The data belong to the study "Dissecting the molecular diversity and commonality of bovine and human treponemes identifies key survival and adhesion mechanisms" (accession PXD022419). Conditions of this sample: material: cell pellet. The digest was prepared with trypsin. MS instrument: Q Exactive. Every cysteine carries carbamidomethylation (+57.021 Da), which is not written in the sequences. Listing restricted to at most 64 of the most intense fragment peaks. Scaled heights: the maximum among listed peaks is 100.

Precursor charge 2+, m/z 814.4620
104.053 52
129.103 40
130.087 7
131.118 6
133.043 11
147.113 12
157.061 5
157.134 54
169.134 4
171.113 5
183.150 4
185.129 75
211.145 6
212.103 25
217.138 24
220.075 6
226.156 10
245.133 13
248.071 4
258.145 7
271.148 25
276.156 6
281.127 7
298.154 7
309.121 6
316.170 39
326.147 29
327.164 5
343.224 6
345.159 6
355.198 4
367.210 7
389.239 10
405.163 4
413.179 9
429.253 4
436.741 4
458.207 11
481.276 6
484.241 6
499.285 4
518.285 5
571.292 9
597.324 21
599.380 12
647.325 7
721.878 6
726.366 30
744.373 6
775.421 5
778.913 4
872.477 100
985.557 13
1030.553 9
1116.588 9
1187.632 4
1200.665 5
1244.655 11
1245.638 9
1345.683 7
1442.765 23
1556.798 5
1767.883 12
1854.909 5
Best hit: EGLKAVAAGMTPLELK - 85%
Elemental formula: C72H126N18O22S
Calculated mass: 1626.9015 Da
Precursor error: +4.9 ppm
Intensity explained: 18%
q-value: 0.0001
Precursor neutral mass: 1626.909 Da
Order taken from the database: E1-K4, A7-T11, P12-L13, E14-L15
Ion assignments: 104.053 (immonium M), 129.103 (y1-H2O), 130.087 (y1-NH3), 147.113 (y1), 389.239 (y3), 481.276 (b5-H2O), 499.285 (b5), 599.380 (y5), 1030.553 (y10), 1200.665 (y12)
Another precursor seems to contribute: ALMLCSPNNPTGAMIPKEELEK (3+, m/z 815.07): 185.129 (b2), 276.156 (y2), 316.170 (b3), 429.253 (b4), 518.285 (y4), 647.325 (y5), 775.421 (y6), 872.477 (y7), 985.557 (y8), 1187.632 (y10), 1244.655 (y11), 1556.798 (y14), 1767.883 (y16)